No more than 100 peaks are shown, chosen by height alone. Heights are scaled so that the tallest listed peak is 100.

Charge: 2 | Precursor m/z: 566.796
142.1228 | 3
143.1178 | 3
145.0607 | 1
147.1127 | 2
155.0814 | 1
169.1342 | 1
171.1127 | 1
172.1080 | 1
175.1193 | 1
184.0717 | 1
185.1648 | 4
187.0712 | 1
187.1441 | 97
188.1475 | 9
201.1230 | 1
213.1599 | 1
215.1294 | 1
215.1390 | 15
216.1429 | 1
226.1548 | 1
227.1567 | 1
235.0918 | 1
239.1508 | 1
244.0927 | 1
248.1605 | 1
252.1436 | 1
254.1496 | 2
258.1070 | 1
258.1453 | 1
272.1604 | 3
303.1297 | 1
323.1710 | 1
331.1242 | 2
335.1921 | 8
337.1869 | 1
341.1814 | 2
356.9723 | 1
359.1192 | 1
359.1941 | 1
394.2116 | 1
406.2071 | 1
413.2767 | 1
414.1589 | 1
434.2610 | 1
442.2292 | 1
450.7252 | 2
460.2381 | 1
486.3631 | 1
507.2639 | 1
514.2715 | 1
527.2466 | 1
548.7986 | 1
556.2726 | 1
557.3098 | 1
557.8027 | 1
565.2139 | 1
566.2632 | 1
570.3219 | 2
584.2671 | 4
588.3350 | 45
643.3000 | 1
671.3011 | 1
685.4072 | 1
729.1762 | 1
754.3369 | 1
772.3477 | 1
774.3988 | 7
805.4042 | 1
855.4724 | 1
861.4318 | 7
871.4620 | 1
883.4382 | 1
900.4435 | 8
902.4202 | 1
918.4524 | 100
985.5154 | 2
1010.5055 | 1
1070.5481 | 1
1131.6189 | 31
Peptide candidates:
  TIGSGEPGVSTK, 0.99
Modifications: none | Matched intensity: 83% | Bonds covered: 8 of 11 | Order not fixed by the main ion series: T1-I2, G5-E6, P7-G8
Annotated peaks: 143.1178 [int(IG-CO)], 145.0607 [int(GS)], 147.1127 [y1], 155.0814 [int(PG)], 171.1127 [int(IG)], 187.0712 [int(GE)], 187.1441 [a2], 188.1475 [a2 iso1], 215.1390 [b2], 216.1429 [b2 iso1], 248.1605 [y2], 254.1496 [b3-H2O], 258.1453 [int(IGS)], 272.1604 [b3], 331.1242 [int(GSGE)], 335.1921 [y3], 341.1814 [b4-H2O], 359.1941 [b4], 434.2610 [y4], 442.2292 [int(PGVST)], 450.7252 [y10-H2O++], 507.2639 [y11-H2O++], 527.2466 [b6-H2O], 570.3219 [y6-H2O], 588.3350 [y6], 774.3988 [y8], 861.4318 [y9], 900.4435 [y10-H2O], 918.4524 [y10]

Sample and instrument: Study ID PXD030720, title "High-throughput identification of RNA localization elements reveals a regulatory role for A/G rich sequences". The specimen is from Mus musculus. The digestion used trypsin. Instrument for these spectra: Q Exactive HF. Where isotope peaks gave a fragment's charge, it was converted to its singly charged m/z.